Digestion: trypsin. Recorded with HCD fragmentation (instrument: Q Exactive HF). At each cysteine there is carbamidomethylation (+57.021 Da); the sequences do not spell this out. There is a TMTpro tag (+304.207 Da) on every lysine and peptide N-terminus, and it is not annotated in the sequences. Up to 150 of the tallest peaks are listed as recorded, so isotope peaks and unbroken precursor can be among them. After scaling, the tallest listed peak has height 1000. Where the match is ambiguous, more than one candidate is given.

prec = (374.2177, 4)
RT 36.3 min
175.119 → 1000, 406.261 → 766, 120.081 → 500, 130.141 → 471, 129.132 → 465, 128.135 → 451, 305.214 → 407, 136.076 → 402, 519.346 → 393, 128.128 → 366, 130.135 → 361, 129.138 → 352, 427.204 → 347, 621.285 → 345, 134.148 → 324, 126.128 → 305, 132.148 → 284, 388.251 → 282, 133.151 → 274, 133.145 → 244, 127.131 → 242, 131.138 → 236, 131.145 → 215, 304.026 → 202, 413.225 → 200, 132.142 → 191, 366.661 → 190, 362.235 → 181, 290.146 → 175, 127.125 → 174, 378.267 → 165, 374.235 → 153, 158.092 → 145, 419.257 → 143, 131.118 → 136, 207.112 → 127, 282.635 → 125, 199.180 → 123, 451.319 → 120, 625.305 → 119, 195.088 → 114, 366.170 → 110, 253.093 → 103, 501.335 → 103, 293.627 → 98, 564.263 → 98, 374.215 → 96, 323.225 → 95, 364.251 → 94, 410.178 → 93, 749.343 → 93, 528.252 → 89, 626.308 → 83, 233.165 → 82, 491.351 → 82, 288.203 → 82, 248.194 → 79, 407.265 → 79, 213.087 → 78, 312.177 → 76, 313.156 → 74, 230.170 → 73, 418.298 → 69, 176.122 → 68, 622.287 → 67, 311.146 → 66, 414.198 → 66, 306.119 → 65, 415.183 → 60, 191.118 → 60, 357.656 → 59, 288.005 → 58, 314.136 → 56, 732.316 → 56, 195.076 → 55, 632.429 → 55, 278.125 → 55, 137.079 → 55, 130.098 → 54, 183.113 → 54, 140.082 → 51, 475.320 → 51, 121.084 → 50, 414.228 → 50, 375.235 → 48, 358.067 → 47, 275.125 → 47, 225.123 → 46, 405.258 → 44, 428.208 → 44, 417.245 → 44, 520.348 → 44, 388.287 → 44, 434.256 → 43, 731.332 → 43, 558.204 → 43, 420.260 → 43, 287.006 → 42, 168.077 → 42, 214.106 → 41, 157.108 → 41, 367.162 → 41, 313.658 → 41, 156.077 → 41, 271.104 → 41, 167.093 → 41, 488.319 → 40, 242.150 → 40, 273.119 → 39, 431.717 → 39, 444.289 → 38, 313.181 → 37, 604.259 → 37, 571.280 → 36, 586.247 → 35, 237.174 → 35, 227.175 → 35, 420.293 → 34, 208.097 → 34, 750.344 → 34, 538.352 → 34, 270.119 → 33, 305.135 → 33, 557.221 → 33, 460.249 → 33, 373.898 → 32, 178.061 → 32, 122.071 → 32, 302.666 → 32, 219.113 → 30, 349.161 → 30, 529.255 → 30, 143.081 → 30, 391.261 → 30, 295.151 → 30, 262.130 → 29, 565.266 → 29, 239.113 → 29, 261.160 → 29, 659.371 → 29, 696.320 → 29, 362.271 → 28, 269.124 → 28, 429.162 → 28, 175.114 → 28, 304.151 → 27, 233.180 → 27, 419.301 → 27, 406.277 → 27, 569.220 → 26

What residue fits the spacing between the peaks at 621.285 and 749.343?
Observed 128.058, residue mass 128.059, matched to glutamine (Q).

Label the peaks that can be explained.
175.119: y1; 290.146: y2; 427.204: y3; 214.106: y3++; 564.263: y4; 282.635: y4++; 621.285: y5; 311.146: y5++; 749.343: y6; 431.717: y7++; 406.261: b1; 519.346: b2; 632.429: b3; 157.108: y1-H2O; 158.092: y1-NH3; 273.119: y2-NH3; 410.178: y3-NH3; 604.259: y5-NH3; 731.332: y6-H2O; 732.316: y6-NH3; 366.170: y6-H2O++; 366.661: y6-NH3++; 501.335: b2-H2O; 378.267: a1; 491.351: a2; 374.215: prec++++; 167.093: internal GH-CO; 195.088: internal GH; 199.180: internal LL-CO; 227.175: internal LL; 242.150: internal LQ; 253.093: internal HD; 275.125: internal HH; 305.214: whole tag; 126.128: reporter; 127.125: reporter; 127.131: reporter; 128.128: reporter; 128.135: reporter; 129.132: reporter; 129.138: reporter; 130.135: reporter; 130.141: reporter; 131.138: reporter; 131.145: reporter; 132.142: reporter; 132.148: reporter; 133.145: reporter; 133.151: reporter; 134.148: reporter; 176.122: y1 isotope; 367.162: y6-NH3++ isotope; 407.265: b1 isotope; 428.208: y3 isotope; 520.348: b2 isotope; 565.266: y4 isotope; 622.287: y5 isotope; 750.344: y6 isotope

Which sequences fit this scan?
TLLLQGHHDR, 0.99

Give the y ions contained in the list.
y1, y2, y3, y4, y5, y6 and y7.

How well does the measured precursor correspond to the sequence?
A theoretical m/z of 374.2182 puts the error at -1.2 ppm.

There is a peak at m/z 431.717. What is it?
mz=431.717; ion=y7++; description=the last 7 residues (LQGHHDR), charge 2+